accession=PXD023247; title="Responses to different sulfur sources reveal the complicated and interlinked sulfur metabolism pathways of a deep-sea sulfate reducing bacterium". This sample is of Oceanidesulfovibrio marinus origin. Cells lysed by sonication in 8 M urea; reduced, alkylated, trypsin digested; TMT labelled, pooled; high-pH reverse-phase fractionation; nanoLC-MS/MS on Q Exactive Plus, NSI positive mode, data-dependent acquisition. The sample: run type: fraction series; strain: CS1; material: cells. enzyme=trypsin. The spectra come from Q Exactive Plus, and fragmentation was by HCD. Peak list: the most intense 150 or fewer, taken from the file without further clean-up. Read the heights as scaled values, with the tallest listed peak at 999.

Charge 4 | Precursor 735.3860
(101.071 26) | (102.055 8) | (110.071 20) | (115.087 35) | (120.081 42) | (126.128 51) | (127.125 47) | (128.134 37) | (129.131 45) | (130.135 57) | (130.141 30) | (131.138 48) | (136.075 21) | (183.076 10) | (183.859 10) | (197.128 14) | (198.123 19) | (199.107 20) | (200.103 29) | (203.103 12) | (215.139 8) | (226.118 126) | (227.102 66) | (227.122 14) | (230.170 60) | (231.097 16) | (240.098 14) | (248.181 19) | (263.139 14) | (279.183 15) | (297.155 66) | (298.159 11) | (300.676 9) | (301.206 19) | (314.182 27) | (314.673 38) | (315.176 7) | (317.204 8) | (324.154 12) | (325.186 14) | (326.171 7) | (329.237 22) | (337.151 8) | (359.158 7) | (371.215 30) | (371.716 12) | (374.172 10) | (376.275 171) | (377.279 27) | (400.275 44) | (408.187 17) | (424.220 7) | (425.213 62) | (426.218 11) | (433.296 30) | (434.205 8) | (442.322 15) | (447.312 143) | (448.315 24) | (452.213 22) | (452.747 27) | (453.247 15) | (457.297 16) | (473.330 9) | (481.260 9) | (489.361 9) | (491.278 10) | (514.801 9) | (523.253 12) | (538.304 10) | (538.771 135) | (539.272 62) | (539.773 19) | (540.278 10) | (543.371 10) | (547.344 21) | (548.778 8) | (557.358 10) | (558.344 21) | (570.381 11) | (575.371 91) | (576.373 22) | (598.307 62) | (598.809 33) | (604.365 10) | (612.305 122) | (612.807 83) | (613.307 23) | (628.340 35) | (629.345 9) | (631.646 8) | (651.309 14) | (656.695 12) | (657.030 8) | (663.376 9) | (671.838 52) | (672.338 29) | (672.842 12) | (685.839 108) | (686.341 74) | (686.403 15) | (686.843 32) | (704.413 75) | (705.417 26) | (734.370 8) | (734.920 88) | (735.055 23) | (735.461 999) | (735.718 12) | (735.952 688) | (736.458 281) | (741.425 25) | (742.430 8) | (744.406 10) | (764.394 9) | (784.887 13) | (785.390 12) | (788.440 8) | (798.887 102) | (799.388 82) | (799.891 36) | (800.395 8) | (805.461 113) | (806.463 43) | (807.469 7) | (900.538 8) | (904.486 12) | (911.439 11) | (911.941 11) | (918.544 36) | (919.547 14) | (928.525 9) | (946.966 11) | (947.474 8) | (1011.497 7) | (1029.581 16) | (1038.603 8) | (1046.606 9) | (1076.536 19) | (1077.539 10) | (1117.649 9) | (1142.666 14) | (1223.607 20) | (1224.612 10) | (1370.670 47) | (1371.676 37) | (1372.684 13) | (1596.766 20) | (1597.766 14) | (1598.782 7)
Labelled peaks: imm(Q) at 101.07, imm(E) at 102.06, imm(H) at 110.07, imm(F) at 120.08, tag reporter at 126.13, tag reporter at 127.13, tag reporter at 128.13, tag reporter at 129.13, tag reporter at 130.14, tag reporter at 130.14, tag reporter at 131.14, imm(Y) at 136.08, int(LT-H2O) at 197.13, int(PQ-CO) at 198.12, int(PE-CO) at 199.11, int(QA) at 200.10, int(TE-CO) at 203.10, int(LT) at 215.14, int(PQ) at 226.12, int(PE) at 227.10, int(PQ)+i at 227.12, cleaved tag at 230.17, int(TE) at 231.10, int(PQA) at 297.16, int(PQA)+i at 298.16, b3^2 at 314.67, b3^2+i at 315.18, int(PEP) at 324.15, int(TEQ) at 359.16, b4^2 at 371.22, b4^2+i at 371.72, int(FPE) at 374.17, y1 at 376.28, y1+i at 377.28, int(PQAQ) at 425.21, int(PQAQ)+i at 426.22, y2 at 447.31, y2+i at 448.32, int(PEPQ) at 452.21, b5^2 at 452.75, b5^2+i at 453.25, b6^2 at 481.26, b2 at 491.28, y7-H2O^2 at 514.80, int(PEPQA) at 523.25, b7^2 at 538.77, b7^2+i at 539.27, b7^2+2i at 539.77, b7^2+3i at 540.28, y3-H2O at 557.36, y3-NH3 at 558.34, y3 at 575.37, y3+i at 576.37, b8^2 at 612.31, b8^2+i at 612.81, b8^2+2i at 613.31, b3 at 628.34, b3+i at 629.35, int(PEPQAQ) at 651.31, b9^2 at 685.84, b9^2+i at 686.34, y4-H2O at 686.40, b9^2+2i at 686.84, y4 at 704.41, y4+i at 705.42, b4 at 741.43, b4+i at 742.43, y5-NH3 at 788.44, b11^2 at 798.89, b11^2+i at 799.39, b11^2+2i at 799.89, b11^2+3i at 800.40, y5 at 805.46, y5+i at 806.46, y5+2i at 807.47, y6-H2O at 900.54, b5 at 904.49, b13^2 at 911.44, b13^2+i at 911.94, y6 at 918.54, y6+i at 919.55, b14^2 at 946.97, b14^2+i at 947.47, y7-NH3 at 1029.58, y7 at 1046.61, b7 at 1076.54, b7+i at 1077.54, y8 at 1117.65, b8 at 1223.61, b8+i at 1224.61, b9 at 1370.67, b9+i at 1371.68, b9+2i at 1372.68, b11 at 1596.77, b11+i at 1597.77, b11+2i at 1598.78
Call: [TMT6plex]-FNHLYGDFFPEPQAQLTEQAK[TMT6plex] [very strong, 99%]
PTMs: a TMT 6/10/11-plex tag on the N-terminus and a TMT 6/10/11-plex tag on K21
Formula: C131[13C]8H202N30[15N]2O38
Theoretical neutral mass: 2937.5067 Da
Precursor error: +2.8 ppm
Protein: Tryptophan--tRNA ligase (trpS, A0A6P1ZBC1)
Taxon: Oceanidesulfovibrio marinus
Observed mass: 2937.515 Da